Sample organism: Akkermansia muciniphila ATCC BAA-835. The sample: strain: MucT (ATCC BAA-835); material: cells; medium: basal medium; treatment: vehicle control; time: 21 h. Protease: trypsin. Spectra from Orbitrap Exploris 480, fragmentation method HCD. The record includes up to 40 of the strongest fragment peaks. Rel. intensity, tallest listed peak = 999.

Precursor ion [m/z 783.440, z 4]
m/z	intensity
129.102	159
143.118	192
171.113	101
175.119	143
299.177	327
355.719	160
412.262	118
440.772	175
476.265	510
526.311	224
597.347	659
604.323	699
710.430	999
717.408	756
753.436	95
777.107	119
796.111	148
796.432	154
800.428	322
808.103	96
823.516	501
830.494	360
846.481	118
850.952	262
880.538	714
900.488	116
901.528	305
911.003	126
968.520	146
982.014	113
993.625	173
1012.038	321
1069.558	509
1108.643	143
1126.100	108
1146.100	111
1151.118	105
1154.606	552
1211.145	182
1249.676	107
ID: RIQQALLGLDSDESVKKNSFAILQGLMR 0.90
Molecular formula: C136H232N40O42S
Calculated monoisotopic mass: 3129.6969 Da
Backbone bonds with an ion: 18 of 27
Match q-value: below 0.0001
Peak annotations: b6 at 710.430; y6 at 717.408; b8 at 880.538; y5 at 604.323; b5 at 597.347; y21^2 at 1154.606; y4 at 476.265; y19^2 at 1069.558; b7 at 823.516; y7 at 830.494; b5^2 at 299.177; y18^2 at 1012.038; y8 at 901.528; b4 at 526.311; internal LG-CO at 143.118; y22^2 at 1211.145; b8^2 at 440.772; b9 at 993.625; b6^2 at 355.719; y17^2 at 968.520; y1 at 175.119; b10 at 1108.643; y16^2 at 911.003; b7^2 at 412.262; y15^2 at 846.481; y21-NH3^2 at 1146.100; y20^2 at 1126.100; y11 at 1249.676; b21^2 at 1151.118; internal LG at 171.113; y13^2 at 753.436